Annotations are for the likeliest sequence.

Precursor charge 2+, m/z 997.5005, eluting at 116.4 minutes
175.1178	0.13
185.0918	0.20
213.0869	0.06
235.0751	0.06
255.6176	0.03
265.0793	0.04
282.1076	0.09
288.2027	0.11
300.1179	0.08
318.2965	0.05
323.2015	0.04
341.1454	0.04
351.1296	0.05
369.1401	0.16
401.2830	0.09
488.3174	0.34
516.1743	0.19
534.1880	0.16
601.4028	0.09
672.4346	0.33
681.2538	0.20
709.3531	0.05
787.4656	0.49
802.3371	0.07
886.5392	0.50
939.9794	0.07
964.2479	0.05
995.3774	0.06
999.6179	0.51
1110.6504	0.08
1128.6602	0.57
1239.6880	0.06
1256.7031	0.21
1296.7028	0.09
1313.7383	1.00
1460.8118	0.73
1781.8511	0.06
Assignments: 1313.74 y12, 1460.81 y13, 1128.66 y10, 999.62 y9, 886.54 y8, 787.47 y7, 488.32 y4, 672.43 y6, 681.25 b6, 185.09 a2, 516.17 b5-H2O, 534.19 b5, 369.14 b4-H2O, 175.12 y1, 288.20 y2, 1296.70 y12-NH3, 601.40 y5, 282.11 b3-H2O, 401.28 y3, 1110.65 y10-H2O, 300.12 b3, 939.98 y17²⁺, 802.34 b8-CH4SO, 995.38 b9, 213.09 b2, 235.08 internal SM(+15.99), 1239.69 y11-NH3
Plausible peptides:
  DPSSM(+15.99)FGQEIVDALSIIR (99%)
Modifications: oxidation on M5
Chemical formula: C86H140N22O30S
Theoretical neutral mass: 1992.9826 Da
Mass error: +1.9 ppm
Explained intensity: 91%
Backbone bonds with an ion: 15 of 17
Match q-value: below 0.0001
Protein match: TATA-binding protein-associated factor mot1 (SMACR_02000, A0A8S8ZLZ6)
Location: 1088-1105
Species: Sordaria macrospora
Measured neutral mass: 1992.986 Da
Residues whose order the peaks leave open: S4-M5, G7-Q8

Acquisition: Organism(s): Sordaria macrospora. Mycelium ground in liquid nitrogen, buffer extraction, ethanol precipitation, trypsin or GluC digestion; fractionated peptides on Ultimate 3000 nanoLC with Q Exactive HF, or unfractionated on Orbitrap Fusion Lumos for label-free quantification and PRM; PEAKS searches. The sample: strain: R19027 (wild type); genotype: wild type; genome: PRJNA391581; material: mycelium; time: 7 days; medium: BMM liquid medium; method: trypsin digestion, pH 8. Digestion: trypsin.